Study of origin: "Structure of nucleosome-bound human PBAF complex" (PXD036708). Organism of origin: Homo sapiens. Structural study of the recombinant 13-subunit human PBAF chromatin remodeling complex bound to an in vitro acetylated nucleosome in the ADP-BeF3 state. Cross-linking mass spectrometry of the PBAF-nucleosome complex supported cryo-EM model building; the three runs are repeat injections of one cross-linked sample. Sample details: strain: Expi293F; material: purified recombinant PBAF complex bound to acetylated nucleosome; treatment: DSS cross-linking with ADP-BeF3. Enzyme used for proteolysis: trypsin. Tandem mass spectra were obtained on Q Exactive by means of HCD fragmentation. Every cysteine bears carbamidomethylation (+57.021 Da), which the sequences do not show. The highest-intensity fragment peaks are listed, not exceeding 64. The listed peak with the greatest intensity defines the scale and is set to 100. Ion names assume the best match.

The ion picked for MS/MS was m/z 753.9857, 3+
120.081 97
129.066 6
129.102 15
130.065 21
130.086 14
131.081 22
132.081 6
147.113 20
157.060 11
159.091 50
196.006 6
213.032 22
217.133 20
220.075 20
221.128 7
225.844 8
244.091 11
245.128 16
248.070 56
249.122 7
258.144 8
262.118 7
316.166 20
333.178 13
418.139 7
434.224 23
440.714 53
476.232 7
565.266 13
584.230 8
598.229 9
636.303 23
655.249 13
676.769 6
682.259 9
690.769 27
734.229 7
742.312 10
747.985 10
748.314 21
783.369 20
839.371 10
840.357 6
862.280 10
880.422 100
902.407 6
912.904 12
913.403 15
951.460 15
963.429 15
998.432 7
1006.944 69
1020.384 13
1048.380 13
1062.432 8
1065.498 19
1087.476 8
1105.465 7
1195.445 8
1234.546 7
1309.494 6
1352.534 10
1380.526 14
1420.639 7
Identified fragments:
- 147.113: y1 +K
- 333.178: y3 +GE
- 434.224: y4 +T
- 565.266: y5 +M
- 636.303: y6 +A
- 783.369: y7 +F
- 880.422: y8 +P
- 440.714: y8 2+
- 951.460: y9 +A
- 476.232: y9 2+
- 1065.498: y10 +N
- 839.371: y14 2+
- 912.904: y15 2+ +F
- 963.429: y16 2+ +T
- 1006.944: y17 2+ +S
- 248.070: b2 +SC
- 1048.380: b8
- 1195.445: b9 +F
- 1309.494: b10 +N
- 1380.526: b11 +A
- 129.102: y1-H2O
- 130.086: y1-NH3
- 258.144: y2-H2O
- 998.432: y17-NH3 2+
- 418.139: b4-H2O
- 220.075: a2
- 1020.384: a8
- 1352.534: a11
- 747.985: parent-H2O 3+
- 748.314: parent-NH3 3+
- 217.133: internal-PF-CO
- 221.128: internal-TF-CO
- 245.128: internal-PF
- 249.122: internal-TF
- 262.118: internal-FN
- 316.166: internal-APF
- 120.081: immonium F
- 159.091: immonium W
- 913.403: y15 2+ iso1
Hits: {"SCSTFEQWFNAPFAMTGEK plus a sodium ion in place of a proton (+21.982 Da), site not determined": 0.90}
Taxon: Homo sapiens